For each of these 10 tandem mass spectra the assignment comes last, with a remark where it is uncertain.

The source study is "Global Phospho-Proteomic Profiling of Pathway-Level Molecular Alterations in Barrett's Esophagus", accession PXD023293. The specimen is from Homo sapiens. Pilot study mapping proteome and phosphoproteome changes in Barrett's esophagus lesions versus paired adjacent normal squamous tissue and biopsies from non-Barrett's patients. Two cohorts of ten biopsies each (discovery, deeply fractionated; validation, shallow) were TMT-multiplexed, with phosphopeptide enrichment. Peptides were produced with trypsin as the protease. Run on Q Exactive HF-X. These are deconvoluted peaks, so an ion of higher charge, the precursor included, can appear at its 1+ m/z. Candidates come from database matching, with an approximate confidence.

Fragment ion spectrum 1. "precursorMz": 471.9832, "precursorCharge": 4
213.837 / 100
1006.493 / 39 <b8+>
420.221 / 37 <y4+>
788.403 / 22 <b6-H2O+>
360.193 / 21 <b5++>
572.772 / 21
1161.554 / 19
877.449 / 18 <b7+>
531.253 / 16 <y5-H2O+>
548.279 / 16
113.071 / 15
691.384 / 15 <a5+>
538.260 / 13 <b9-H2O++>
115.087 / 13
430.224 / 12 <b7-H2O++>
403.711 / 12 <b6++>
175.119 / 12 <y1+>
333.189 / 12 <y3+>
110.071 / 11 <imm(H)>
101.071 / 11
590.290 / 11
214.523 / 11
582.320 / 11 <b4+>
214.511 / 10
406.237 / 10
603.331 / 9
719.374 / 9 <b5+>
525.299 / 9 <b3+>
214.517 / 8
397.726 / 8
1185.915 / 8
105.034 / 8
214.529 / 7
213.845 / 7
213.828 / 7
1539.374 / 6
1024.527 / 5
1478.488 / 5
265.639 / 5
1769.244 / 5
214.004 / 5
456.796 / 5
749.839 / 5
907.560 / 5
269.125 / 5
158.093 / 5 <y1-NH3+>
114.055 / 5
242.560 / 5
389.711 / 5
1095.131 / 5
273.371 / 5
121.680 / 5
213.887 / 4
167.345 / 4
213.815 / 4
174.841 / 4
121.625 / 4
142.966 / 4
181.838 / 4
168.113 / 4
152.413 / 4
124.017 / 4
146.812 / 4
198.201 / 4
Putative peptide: (+229.16)-ASHGHSAESSRQ(+0.98)SGTR
Conf.: fair, 80%
Other contenders: (+229.16)-ASHGHSAESSRQSGTR with an M+1 precursor, speculative, 10%

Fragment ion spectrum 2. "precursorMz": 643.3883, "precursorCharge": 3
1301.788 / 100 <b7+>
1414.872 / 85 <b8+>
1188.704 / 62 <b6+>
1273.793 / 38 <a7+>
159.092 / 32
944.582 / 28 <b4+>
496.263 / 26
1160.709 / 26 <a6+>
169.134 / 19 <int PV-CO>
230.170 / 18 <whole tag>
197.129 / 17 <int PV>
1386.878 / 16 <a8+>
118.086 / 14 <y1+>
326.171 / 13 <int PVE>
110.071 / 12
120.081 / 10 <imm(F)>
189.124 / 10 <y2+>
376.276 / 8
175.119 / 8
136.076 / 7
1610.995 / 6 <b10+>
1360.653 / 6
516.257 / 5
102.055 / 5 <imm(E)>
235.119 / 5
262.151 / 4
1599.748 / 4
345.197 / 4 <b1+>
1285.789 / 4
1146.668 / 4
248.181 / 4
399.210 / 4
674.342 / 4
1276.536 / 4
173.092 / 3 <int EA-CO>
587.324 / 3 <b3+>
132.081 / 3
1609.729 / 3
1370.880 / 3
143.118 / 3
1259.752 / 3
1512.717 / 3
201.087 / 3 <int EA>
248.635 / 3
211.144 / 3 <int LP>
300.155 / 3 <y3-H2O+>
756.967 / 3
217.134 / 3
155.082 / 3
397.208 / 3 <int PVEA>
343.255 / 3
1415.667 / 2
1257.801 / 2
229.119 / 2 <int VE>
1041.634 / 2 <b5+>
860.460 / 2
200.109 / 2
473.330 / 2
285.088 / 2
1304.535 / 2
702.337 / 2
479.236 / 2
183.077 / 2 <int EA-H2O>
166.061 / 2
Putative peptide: (+229.16)-DLEK(+229.16)PFLLPVEAV
Conf.: firm, 99%
Other contenders: n/a

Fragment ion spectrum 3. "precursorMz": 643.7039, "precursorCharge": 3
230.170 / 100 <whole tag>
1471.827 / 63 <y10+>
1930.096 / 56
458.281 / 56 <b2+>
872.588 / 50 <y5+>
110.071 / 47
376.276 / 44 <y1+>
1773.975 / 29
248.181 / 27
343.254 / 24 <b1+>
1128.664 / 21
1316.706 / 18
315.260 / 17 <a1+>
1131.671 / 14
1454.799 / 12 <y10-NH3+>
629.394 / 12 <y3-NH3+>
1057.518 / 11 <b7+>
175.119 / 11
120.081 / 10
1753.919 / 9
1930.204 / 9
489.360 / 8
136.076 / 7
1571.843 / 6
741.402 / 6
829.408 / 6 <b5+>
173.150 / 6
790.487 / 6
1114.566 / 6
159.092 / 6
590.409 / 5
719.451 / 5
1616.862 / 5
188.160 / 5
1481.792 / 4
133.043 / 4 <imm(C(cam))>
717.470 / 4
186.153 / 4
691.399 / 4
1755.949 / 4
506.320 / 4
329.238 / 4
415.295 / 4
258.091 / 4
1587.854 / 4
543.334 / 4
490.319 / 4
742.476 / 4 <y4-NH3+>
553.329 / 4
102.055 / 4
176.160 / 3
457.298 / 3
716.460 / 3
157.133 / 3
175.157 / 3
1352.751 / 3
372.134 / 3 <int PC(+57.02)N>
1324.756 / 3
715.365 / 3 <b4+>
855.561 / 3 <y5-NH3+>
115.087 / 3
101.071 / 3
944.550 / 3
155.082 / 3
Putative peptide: (+229.16)-LDPC(+57.02)NLDLINRK(+229.16)
Conf.: firm, 99%
Other contenders: n/a

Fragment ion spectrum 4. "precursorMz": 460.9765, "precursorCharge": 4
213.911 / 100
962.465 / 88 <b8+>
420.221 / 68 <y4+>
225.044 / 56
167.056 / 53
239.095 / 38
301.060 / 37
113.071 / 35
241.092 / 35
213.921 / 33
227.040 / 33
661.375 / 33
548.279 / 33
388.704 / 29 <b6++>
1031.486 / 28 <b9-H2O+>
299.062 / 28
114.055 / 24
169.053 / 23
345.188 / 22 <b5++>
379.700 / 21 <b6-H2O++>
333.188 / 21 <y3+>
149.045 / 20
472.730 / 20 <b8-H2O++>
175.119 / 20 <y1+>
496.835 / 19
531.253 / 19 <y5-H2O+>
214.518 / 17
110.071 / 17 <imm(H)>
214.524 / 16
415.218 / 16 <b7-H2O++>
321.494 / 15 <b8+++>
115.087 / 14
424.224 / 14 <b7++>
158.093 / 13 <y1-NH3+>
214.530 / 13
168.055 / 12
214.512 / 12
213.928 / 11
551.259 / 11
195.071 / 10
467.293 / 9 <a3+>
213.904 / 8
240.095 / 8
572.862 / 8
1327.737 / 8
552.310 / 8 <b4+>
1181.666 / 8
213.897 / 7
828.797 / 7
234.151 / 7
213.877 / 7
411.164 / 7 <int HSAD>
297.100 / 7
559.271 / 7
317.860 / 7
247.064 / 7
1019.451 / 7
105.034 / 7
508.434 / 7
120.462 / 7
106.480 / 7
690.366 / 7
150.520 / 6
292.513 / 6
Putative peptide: (+229.16)-AGHGHSADSSRQ(+0.98)SGTR
Conf.: good, 85%
Other contenders: (+229.16)-AGHGHSADSSRQSGTR with an M+1 precursor, speculative, 5%

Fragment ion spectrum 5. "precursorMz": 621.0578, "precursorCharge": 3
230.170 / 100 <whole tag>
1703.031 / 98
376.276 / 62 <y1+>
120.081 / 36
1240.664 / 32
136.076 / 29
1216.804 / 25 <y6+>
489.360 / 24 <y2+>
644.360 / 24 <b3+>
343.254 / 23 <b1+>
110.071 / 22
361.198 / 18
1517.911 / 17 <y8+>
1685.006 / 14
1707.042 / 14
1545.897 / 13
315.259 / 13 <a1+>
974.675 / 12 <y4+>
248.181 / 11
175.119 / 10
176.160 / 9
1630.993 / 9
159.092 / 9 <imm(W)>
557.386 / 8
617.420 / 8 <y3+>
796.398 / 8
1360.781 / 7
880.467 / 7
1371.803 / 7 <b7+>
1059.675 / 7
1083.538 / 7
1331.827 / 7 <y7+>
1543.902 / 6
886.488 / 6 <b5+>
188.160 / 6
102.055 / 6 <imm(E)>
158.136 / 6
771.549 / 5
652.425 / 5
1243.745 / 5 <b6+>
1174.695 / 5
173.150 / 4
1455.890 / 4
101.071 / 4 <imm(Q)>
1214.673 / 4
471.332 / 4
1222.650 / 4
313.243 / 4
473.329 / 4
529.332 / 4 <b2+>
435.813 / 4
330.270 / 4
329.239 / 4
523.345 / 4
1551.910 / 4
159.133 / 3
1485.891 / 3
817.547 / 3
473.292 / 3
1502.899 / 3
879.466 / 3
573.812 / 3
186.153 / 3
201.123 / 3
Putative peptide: (+229.16)-LWDLEK(+229.16)QIK(+229.16) with an M+1 precursor
Conf.: firm, 99%
Other contenders: n/a

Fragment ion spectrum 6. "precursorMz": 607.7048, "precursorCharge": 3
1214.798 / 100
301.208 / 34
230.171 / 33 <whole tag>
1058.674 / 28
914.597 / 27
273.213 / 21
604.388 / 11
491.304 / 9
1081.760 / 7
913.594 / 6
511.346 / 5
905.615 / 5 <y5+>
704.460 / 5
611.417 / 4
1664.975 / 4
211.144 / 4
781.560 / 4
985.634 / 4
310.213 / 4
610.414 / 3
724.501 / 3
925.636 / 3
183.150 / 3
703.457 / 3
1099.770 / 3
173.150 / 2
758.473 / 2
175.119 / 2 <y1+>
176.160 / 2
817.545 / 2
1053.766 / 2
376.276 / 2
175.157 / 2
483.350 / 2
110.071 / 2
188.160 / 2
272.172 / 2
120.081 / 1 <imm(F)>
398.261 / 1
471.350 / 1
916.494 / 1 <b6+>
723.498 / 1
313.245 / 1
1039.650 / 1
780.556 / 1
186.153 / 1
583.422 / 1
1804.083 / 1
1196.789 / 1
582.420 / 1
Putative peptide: NTK(+229.16)LDDLFLK(+229.16)R
Conf.: speculative, 35%
Other contenders: n/a

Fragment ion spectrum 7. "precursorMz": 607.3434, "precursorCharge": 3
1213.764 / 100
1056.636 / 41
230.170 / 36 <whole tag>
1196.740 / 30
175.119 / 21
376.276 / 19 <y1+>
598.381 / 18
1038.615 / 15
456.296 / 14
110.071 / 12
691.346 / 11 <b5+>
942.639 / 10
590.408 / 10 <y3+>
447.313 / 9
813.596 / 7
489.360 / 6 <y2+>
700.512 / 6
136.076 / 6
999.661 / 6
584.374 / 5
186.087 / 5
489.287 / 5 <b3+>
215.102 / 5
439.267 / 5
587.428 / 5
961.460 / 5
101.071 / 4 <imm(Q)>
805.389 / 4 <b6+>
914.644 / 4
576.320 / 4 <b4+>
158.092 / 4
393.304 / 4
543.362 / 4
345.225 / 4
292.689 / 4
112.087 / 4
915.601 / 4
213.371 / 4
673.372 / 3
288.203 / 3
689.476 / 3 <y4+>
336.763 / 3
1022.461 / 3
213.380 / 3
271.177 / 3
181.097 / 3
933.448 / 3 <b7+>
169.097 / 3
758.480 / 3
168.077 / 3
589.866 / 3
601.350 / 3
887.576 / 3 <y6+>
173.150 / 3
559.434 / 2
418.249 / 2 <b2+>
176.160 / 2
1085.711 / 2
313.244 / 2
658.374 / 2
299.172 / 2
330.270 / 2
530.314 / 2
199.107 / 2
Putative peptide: (+229.16)-STASDNQPTVTIK(+229.16)
Conf.: good, 90%
Other contenders: n/a

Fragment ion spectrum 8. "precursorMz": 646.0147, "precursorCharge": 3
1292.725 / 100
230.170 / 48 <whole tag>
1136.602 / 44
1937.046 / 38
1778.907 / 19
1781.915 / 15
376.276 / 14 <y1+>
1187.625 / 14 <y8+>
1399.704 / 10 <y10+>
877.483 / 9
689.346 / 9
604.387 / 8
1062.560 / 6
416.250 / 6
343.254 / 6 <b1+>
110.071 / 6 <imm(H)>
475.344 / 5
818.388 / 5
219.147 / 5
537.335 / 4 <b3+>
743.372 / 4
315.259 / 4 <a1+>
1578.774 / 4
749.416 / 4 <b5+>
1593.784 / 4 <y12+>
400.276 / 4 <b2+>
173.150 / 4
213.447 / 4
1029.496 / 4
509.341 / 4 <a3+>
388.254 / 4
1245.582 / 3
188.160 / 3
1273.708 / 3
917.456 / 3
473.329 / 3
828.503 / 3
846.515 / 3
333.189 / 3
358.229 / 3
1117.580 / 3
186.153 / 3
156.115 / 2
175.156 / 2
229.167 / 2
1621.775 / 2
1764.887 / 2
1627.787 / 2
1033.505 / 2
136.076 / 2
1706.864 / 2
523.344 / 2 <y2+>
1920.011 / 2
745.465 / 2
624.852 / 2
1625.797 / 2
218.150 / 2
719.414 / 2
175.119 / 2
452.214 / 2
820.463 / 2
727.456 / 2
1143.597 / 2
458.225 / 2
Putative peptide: (+229.16)-LGHPDTLNQGEFK(+229.16) plus a sodium ion in place of a proton (+21.982 Da), site not determined
Conf.: good, 90%
Other contenders: n/a

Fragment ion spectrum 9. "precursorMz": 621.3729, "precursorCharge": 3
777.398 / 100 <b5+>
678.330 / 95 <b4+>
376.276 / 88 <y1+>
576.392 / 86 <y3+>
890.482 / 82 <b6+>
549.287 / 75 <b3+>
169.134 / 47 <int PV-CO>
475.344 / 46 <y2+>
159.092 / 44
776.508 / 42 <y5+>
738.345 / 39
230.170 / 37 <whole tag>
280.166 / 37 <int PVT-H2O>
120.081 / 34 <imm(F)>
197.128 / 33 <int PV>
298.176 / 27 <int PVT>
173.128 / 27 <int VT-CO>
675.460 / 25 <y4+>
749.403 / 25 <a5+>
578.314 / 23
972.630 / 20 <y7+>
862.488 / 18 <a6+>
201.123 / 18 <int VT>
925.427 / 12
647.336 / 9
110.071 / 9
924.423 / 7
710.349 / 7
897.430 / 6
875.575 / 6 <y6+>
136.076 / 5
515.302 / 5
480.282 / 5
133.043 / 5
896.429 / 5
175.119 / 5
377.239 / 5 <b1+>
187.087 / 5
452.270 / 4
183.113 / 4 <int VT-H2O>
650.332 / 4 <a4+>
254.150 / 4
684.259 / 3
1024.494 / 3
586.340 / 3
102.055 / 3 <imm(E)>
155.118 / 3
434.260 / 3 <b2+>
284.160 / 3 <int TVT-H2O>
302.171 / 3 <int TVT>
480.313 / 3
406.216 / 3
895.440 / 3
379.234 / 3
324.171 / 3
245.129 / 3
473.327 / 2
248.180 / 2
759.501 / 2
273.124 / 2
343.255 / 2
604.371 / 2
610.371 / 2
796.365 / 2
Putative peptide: (+229.16)-FGN(+0.98)EVIPVTVTVK(+229.16)
Conf.: firm, 99%
Other contenders: n/a

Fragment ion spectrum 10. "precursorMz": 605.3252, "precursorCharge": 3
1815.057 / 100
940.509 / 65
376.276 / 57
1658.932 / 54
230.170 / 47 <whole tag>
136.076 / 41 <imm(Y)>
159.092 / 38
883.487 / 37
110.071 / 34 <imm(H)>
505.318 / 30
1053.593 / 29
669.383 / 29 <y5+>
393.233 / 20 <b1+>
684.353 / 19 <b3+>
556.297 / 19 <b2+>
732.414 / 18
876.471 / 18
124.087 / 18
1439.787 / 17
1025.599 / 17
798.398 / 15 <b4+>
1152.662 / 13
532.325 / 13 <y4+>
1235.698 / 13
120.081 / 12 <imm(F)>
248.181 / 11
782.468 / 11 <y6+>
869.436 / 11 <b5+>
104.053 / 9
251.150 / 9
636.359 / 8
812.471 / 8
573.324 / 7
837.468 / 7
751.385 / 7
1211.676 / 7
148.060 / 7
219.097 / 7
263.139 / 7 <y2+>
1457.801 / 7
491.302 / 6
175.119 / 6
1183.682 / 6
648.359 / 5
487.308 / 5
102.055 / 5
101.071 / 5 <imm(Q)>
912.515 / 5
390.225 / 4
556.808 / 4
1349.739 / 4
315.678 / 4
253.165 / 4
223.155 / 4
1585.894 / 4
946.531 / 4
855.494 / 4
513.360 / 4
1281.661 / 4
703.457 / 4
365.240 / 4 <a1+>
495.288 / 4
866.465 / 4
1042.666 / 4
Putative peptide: (+229.16)-YYQNAYLHLRPF
Conf.: firm, 99%
Other contenders: n/a